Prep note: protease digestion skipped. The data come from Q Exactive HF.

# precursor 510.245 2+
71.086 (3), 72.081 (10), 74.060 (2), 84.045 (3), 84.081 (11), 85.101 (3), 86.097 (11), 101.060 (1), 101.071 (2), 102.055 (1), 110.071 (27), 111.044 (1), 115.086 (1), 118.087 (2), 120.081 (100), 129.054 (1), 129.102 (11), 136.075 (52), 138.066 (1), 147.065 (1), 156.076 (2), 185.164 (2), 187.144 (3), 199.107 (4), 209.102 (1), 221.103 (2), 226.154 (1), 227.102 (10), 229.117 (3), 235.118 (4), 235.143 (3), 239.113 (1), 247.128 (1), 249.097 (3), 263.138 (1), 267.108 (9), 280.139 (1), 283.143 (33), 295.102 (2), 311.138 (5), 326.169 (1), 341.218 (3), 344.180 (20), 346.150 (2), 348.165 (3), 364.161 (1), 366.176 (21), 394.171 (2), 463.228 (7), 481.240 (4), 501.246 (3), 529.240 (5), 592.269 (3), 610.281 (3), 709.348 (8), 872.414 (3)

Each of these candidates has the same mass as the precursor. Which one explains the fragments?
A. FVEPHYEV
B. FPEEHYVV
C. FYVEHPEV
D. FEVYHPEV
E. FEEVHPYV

FYVEHPEV, listed as C.

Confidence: 99%
What each peak is: 118.09 y1 | 247.13 y2 | 344.18 y3 | 481.24 y4 | 610.28 y5 | 709.35 y6 | 872.41 y7 | 311.14 b2 | 229.12 y2-H2O | 326.17 y3-H2O | 463.23 y4-H2O | 592.27 y5-H2O | 283.14 a2 | 199.11 internal-PE-CO | 227.10 internal-PE | 235.12 internal-HP | 235.14 internal-YV-CO | 239.11 internal-EH-CO | 249.10 internal-EH-H2O | 263.14 internal-YV | 267.11 internal-EH | 346.15 internal-EHP-H2O | 348.17 internal-VEH-H2O | 364.16 internal-EHP | 366.18 internal-VEH | 529.24 internal-YVEH | 72.08 imm. V | 84.05 imm. E-H2O | 102.06 imm. E | 110.07 imm. H | 120.08 imm. F | 136.08 imm. Y